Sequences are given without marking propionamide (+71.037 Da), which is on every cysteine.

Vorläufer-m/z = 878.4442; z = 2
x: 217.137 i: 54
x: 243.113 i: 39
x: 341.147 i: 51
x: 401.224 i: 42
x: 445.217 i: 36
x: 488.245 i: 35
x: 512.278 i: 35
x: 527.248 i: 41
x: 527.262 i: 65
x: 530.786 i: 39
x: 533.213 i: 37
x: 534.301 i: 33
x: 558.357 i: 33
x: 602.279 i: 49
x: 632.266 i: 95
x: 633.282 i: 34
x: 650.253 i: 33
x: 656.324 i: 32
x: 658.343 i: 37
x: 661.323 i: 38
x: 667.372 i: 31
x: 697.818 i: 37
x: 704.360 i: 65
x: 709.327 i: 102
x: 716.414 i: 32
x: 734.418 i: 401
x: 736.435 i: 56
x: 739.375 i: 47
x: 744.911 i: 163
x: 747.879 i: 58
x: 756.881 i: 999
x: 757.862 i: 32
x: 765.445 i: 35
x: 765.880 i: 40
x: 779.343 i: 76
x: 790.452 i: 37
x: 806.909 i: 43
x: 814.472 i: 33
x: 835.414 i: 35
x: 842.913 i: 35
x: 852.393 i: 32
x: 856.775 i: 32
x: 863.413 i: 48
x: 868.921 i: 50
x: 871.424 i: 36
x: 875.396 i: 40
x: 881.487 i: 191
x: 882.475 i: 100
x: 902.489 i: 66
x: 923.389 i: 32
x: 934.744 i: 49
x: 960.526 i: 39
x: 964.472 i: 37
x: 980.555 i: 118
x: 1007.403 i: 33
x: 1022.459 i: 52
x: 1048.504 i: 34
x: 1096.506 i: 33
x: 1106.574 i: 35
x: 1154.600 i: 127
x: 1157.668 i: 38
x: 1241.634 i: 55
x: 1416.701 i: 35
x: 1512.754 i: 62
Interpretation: SGVPSSSCVFPTFTLR (probable, 90%)
Calculated mass: 1754.8662 Da | Precursor error: +4.4 ppm | Matched intensity: 50% | Protein: Rho GTPase-activating protein 39 (ARHGAP39, Q9C0H5) | Protein's organism: Homo sapiens | Observed mass: 1754.874 Da
Ions assigned:
y6	734.418
y7	881.487
y8	980.555
y9	1154.600
y10	1241.634
y13	1512.754
y13²⁺	756.881
b7	602.279
b9	875.396
b10	1022.459
y6-H2O	716.414
y11-NH3²⁺	656.324
y13-H2O²⁺	747.879
internal PSSSCV	632.266

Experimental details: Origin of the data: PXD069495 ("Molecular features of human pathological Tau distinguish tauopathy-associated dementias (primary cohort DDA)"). Sampled organism(s): Homo sapiens. Sample conditions: material: cerebral cortex; clinical group: chronic traumatic encephalopathy; extract: sarkosyl-insoluble fraction. Protease for the digest: trypsin. Acquisition was done on timsTOF Pro.